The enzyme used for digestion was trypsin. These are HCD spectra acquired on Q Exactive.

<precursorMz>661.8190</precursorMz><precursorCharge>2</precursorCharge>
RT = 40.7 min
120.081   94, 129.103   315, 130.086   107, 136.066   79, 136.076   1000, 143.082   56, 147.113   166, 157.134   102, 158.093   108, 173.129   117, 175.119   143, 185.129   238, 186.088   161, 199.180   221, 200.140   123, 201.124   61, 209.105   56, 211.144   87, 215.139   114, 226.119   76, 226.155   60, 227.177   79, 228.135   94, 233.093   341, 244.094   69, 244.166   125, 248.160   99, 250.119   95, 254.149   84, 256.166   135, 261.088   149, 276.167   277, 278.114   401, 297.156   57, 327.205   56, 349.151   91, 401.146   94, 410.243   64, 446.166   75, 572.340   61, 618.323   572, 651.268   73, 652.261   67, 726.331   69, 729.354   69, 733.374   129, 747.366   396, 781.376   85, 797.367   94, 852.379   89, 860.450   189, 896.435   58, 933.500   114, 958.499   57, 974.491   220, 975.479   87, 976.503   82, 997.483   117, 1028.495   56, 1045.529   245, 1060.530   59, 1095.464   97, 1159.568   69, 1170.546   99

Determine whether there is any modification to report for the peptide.
Negative.

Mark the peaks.
imm Y = 136.076, y6 = 618.323, b2 = 278.114, y7 = 747.366, y2 = 276.167, y10 = 1045.529, y9 = 974.491, y8 = 860.450, int. NA = 186.088, b2-NH3 = 261.088, y1 = 175.119, int. NL-CO = 200.140, y1-NH3 = 158.093, a2 = 250.119, int. NL = 228.135, b3 = 349.151, b4-NH3 = 446.166, y7-H2O = 729.354, y11 = 1159.568, int. EGG = 244.094, y10-NH3 = 1028.495

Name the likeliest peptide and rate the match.
- YNANLEGGVETR | 0.99
Looks chimeric with: LAAATVAM(ox)ETTTK [z=2] - y1 = 147.113, b2 = 185.129, y2 = 248.160, b3 = 256.166, b4 = 327.205, y6 = 726.331, y7 = 797.367, y8 = 896.435, b10 = 975.479, y9 = 997.483